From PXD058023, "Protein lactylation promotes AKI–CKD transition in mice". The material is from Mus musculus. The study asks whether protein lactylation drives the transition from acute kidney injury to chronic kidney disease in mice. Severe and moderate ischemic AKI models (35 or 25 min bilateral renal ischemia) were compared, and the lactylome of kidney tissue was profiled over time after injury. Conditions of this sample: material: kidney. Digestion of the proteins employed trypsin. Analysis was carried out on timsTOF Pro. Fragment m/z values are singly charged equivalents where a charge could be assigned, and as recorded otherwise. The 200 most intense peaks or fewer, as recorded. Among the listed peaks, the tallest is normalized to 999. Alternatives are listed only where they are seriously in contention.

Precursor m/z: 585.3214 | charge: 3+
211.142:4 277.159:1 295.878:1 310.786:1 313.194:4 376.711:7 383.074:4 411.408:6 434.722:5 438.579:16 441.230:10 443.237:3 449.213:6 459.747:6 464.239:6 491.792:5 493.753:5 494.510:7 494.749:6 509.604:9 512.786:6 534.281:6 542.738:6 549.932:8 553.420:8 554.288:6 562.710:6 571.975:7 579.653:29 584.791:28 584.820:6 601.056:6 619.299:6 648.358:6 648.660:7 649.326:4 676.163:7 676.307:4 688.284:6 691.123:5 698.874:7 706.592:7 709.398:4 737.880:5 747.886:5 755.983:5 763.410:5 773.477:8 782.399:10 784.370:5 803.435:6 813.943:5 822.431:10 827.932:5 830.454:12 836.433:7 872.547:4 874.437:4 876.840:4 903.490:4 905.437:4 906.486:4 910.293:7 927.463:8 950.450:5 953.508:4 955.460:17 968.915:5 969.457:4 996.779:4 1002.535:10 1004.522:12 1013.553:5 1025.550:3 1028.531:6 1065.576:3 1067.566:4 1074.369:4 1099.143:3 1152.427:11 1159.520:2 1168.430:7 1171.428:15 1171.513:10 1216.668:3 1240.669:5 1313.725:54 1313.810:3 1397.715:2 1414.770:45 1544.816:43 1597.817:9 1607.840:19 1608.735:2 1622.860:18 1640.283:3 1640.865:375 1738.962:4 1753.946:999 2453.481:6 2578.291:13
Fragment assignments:
- 211.14: b2
- 376.71: b6(2+)
- 441.23: b4
- 648.36: y11-H2O(2+)
- 763.41: y13-H2O(2+)
- 830.45: y7
- 836.43: b7-NH3
- 906.49: b8-H2O
- 1002.54: y9
- 1216.67: y10
- 1313.73: y11
- 1414.77: y12
- 1607.84: b14
- 1622.86: y14-H2O
- 1640.87: y14
- 1753.95: prec
First choice: LPETPK[hydroxyisobutyryl]TAGLRPMEK - 35%
Measured neutral mass: 1752.942 Da